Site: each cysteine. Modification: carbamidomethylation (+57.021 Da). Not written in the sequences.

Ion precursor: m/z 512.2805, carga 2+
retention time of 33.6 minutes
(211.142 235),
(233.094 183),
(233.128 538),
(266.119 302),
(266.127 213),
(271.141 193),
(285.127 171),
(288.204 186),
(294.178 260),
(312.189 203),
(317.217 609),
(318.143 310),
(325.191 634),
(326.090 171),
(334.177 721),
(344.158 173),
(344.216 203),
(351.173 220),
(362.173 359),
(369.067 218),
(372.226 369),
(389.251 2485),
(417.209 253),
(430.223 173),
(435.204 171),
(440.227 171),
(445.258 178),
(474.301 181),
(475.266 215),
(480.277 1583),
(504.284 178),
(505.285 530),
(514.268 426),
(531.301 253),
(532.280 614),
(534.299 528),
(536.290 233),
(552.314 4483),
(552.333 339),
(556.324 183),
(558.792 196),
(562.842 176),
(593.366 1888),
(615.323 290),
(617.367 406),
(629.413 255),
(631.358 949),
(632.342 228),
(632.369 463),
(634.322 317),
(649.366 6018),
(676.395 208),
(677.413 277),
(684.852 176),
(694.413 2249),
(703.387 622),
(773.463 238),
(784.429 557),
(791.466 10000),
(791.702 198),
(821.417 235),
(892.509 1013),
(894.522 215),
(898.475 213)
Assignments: 317.217 y3 +GIK, 480.277 y4 +Y, 593.366 y5 +L, 694.413 y6 +T, 791.466 y7 +P, 892.509 y8 +T, 233.094 b2 +MT, 676.395 y6-18, 773.463 y7-18, 294.178 PTL-18 internal, 312.189 PTL internal, 334.177 LYG internal
Leading candidate: MTPTLYGIK
Assignment confidence: 0.99
Calculated monoisotopic mass: 1022.5471 Da | Bonds covered: 6 of 8 | Residues whose order the peaks leave open: G7-K9

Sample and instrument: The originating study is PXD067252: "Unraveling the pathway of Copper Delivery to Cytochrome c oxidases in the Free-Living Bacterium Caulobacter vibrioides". The sample analysed here came from Caulobacter vibrioides NA1000. Conditions of this sample: strain: NA1000; material: whole cells. Peptides were generated by digestion with trypsin. Spectra were acquired on timsTOF Pro.